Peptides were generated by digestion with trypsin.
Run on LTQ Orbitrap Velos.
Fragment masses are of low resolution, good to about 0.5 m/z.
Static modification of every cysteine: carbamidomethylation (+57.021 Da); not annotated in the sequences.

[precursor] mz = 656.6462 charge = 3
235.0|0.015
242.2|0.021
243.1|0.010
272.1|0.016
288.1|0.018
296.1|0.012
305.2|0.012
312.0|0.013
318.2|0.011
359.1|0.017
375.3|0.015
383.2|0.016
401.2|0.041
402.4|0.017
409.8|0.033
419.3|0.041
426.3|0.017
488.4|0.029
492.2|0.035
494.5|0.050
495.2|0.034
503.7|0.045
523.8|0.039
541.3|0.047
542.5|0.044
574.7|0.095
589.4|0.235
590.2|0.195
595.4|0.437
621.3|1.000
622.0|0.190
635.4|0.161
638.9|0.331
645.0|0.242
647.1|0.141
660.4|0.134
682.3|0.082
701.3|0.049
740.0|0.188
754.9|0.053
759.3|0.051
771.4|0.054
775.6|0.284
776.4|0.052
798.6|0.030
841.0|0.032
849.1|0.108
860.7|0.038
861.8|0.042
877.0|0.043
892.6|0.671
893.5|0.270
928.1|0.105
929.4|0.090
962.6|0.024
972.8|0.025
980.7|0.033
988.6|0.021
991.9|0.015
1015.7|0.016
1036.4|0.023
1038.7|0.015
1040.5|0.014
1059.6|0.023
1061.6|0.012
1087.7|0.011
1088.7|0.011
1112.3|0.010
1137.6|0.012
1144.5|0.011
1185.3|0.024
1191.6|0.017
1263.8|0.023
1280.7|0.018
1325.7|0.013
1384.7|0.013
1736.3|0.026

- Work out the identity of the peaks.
  y_5 at 541.3 | y_7 +AF at 759.3 | y_9 +ND at 988.6 | y_12²⁺ +LYV at 682.3 | y_13²⁺ +D at 740.0 | y_14²⁺ +A at 775.6 | y_15²⁺ +M(ox) at 849.1 | y_16²⁺ +S at 892.6 | y_16³⁺ at 595.4 | y_17²⁺ +A at 928.1 | b_4 at 419.3 | b_9 at 980.7 | y_16-H2O³⁺ at 589.4 | b_4-H2O at 401.2 | b_9-H2O at 962.6

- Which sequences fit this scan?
  LASM(ox)ADLYVNDAFGTAHR
Conf.: 99%

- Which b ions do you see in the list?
  b4 and b9.

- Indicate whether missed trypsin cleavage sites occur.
  No.